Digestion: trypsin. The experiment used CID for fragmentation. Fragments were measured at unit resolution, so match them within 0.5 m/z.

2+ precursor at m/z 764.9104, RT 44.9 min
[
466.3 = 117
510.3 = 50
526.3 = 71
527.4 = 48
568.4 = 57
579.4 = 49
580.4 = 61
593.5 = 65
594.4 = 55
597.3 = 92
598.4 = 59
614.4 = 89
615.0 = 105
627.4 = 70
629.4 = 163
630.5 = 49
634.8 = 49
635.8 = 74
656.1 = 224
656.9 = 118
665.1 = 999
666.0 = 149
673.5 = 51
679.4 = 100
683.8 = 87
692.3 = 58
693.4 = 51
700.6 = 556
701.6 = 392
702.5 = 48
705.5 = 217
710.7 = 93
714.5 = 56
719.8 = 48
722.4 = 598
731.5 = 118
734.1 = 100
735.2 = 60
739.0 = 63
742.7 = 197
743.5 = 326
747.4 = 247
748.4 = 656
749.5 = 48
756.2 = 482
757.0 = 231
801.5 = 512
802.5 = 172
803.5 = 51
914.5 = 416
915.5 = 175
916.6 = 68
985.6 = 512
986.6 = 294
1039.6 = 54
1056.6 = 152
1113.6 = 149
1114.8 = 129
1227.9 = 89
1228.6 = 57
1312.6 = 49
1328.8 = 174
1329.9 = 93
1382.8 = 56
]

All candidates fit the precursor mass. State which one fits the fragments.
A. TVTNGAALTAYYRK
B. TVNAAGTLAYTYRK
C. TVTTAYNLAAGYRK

Which one? A, TVTNGAALTAYYRK.

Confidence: 99%
Peak assignments: y3 at 466.3 | b6-H2O at 526.3 | b7-H2O at 597.3 | y11++ at 614.4 | y4 at 629.4 | y4 iso1 at 630.5 | y12-H2O++ at 656.1 | y12++ at 665.1 | y5 at 700.6 | y13-H2O++ at 705.5 | y13++ at 714.5 | parent-H2O++ at 756.2 | y6 at 801.5 | y6 iso1 at 802.5 | y7 at 914.5 | y7 iso1 at 915.5 | y8 at 985.6 | y8 iso1 at 986.6 | y9-NH3 at 1039.6 | y9 at 1056.6 | y10 at 1113.6 | y11 at 1227.9 | y12 at 1328.8 | y12 iso1 at 1329.9 | b13 at 1382.8